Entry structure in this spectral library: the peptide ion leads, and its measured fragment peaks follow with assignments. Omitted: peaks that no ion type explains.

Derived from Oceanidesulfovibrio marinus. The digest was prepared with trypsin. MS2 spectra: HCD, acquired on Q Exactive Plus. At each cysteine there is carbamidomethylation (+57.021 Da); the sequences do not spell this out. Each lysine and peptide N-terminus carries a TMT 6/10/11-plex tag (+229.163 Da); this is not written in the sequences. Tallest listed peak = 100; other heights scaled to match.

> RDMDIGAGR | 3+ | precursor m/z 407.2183
104.0530:5(imm(M)) 112.0870:14(imm(R-NH3)) 158.0921:23(y1-NH3) 175.1187:68(y1) 215.1135:12(y2-NH3)
230.1698:13(whole tag) 232.1398:6(y2) 251.1522:44(b2++) 303.1770:10(y3) 360.1985:63(y4)
374.1857:100(b4++) 459.2386:16(b6++) 473.2821:50(y5) 484.2707:17(b2-NH3) 494.7585:10(b7++)
523.2698:10(b8++) 588.3085:8(y6) 615.3104:5(b3-NH3) 719.3499:9(y7) 730.3384:20(b4-NH3)
Certainty: very high

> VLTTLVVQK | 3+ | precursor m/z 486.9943
171.1490:10(internal VV-CO) 199.1436:7(internal VV) 228.1345:9(internal VQ) 230.1698:83(whole tag) 244.1566:19(y2-NH3++)
252.6703:10(y2++) 301.2434:6(a1) 302.2045:11(y3++) 329.2377:23(b1) 376.2747:100(y1)
442.3215:34(b2) 504.3333:94(y2) 525.3600:6(b3-H2O) 543.3699:12(b3) 603.4014:65(y3)
626.4069:37(b4-H2O) 644.4171:70(b4) 702.4699:11(y4) 739.4892:19(b5-H2O) 757.5011:66(b5)
856.5699:25(b6)
Certainty: very high

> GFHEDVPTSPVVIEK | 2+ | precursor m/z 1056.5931
230.1698:32(whole tag) 287.1908:6(b1) 376.2750:45(y1) 406.2649:7(a2) 434.2589:17(b2)
505.3175:30(y2) 543.3234:6(a3) 571.3182:19(b3) 618.4015:29(y3) 698.3547:5(b11++)
700.3614:18(b4) 717.4683:12(y4) 747.8864:5(b12++) 815.3881:100(b5) 839.9559:5(y13++)
886.4627:10(a6) 913.5919:22(y6) 914.4565:72(b6) 1000.6191:9(y7) 1047.5869:23(precursor-H2O++)
1101.6593:3(y8) 1112.5427:4(b8) 1181.5652:5(b9-H2O) 1198.7238:73(y9) 1199.5796:6(b9)
1297.7913:31(y10) 1395.6908:4(b11) 1412.8176:9(y11) 1494.7791:7(b12) 1541.8447:4(y12)
1542.8427:5(y12 13C) 1736.9124:6(b14)
Certainty: very high